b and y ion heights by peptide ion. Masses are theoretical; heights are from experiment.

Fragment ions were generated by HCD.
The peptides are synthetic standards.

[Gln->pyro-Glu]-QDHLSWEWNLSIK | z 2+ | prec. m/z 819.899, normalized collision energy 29
<peaks>
picco 147.1128 int. 17 [y1]
picco 260.1969 int. 13 [y2]
picco 347.2289 int. 25 [y3]
picco 364.1252 int. 100 [b3]
picco 460.3130 int. 10 [y4]
picco 477.2092 int. 52 [b4]
picco 533.2249 int. 2 [b8 2+]
picco 564.2413 int. 37 [b5]
picco 574.3559 int. 14 [y5]
picco 646.7884 int. 3 [b10 2+]
picco 690.3044 int. 2 [b11 2+]
picco 706.8697 int. 10 [y11 2+]
picco 750.3206 int. 7 [b6]
picco 760.4352 int. 22 [y6]
picco 879.3632 int. 23 [b7]
picco 889.4778 int. 24 [y7]
picco 1065.4425 int. 7 [b8]
picco 1075.5571 int. 30 [y8]
picco 1162.5891 int. 64 [y9]
picco 1179.4854 int. 14 [b9]
picco 1275.6732 int. 14 [y10]
picco 1292.5695 int. 8 [b10]
picco 1379.6014 int. 5 [b11]
</peaks>

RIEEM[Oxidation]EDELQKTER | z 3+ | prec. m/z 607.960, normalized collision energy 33
<peaks>
picco 175.1190 int. 38 [y1]
picco 264.6425 int. 2 [b4 2+]
picco 267.1557 int. 9 [y4 2+]
picco 270.1924 int. 8 [b2]
picco 304.1616 int. 12 [y2]
picco 331.1850 int. 9 [y5 2+]
picco 338.1602 int. 9 [b5 2+]
picco 387.7271 int. 29 [y6 2+]
picco 399.2350 int. 21 [b3]
picco 402.6815 int. 6 [b6 2+]
picco 405.2092 int. 64 [y3]
picco 452.2484 int. 42 [y7 2+]
picco 460.1949 int. 13 [b7 2+]
picco 509.7618 int. 19 [y8 2+]
picco 524.7162 int. 5 [b8 2+]
picco 528.2776 int. 36 [b4]
picco 533.3042 int. 100 [y4]
picco 574.2831 int. 6 [y9 2+]
picco 647.8008 int. 1 [y10 2+]
picco 661.3628 int. 97 [y5]
picco 675.3130 int. 27 [b5]
picco 759.8589 int. 2 [b12 2+]
picco 774.4468 int. 36 [y6]
picco 776.8434 int. 2 [y12 2+]
picco 804.3557 int. 15 [b6]
picco 824.3802 int. 5 [b13 2+]
picco 833.3854 int. 2 [y13 2+]
picco 903.4894 int. 14 [y7]
picco 919.3826 int. 43 [b7]
picco 1018.5164 int. 11 [y8]
picco 1048.4252 int. 56 [b8]
picco 1147.5590 int. 5 [y9]
picco 1161.5093 int. 16 [b9]
picco 1289.5677 int. 8 [b10]
</peaks>

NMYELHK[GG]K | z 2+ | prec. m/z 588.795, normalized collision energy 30
<peaks>
picco 147.1128 int. 8 [y1]
picco 246.0907 int. 31 [b2]
picco 389.2507 int. 22 [y2]
picco 409.1540 int. 17 [b3]
picco 466.2534 int. 35 [y6 2+]
picco 526.3096 int. 24 [y3]
picco 531.7737 int. 36 [y7 2+]
picco 538.1966 int. 10 [b4]
picco 639.3937 int. 29 [y4]
picco 768.4363 int. 41 [y5]
picco 788.3396 int. 5 [b6]
picco 931.4996 int. 100 [y6]
picco 1030.4774 int. 5 [b7]
picco 1062.5400 int. 5 [y7]
</peaks>